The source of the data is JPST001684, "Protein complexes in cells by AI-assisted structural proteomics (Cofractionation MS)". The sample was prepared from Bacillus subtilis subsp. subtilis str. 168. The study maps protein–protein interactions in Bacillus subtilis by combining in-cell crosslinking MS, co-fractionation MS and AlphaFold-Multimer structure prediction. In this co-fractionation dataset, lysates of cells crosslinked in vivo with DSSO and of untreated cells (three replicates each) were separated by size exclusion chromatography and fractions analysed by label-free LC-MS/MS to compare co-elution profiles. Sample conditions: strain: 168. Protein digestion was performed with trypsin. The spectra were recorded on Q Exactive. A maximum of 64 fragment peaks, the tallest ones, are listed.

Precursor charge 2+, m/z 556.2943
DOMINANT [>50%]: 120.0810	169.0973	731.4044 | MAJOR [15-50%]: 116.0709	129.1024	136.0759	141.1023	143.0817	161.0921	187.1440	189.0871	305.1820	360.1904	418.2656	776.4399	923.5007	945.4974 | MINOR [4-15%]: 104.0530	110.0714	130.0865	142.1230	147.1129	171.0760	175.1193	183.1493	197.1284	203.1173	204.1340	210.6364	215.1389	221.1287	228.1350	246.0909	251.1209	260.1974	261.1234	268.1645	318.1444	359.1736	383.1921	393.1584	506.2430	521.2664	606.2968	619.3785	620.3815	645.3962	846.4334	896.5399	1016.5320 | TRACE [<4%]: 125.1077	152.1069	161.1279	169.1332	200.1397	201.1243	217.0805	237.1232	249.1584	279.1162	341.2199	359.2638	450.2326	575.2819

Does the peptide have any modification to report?
None to report.

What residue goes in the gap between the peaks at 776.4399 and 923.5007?
The interval measures 147.0608 and matches phenylalanine (F), residue mass 147.0684.

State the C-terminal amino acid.
Lysine (K).

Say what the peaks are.
147.1129 y1 +K; 204.1340 y2 +G; 305.1820 y3 +T; 418.2656 y4 +I; 645.3962 y6 +NI; 776.4399 y7 +M; 923.5007 y8 +F; 189.0871 b2 +ST; 129.1024 y1-H2O; 130.0865 y1-NH3; 171.0760 b2-H2O; 318.1444 b3-H2O; 161.0921 a2; 341.2199 int(NII); 359.1736 int(MNI); 393.1584 int(FMN); 506.2430 int(FMNI); 104.0530 immonium M; 120.0810 immonium F

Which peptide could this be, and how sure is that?
STFMNIITGK [secure, 99%]

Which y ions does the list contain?
y1, y2, y3, y4, y6, y7 and y8.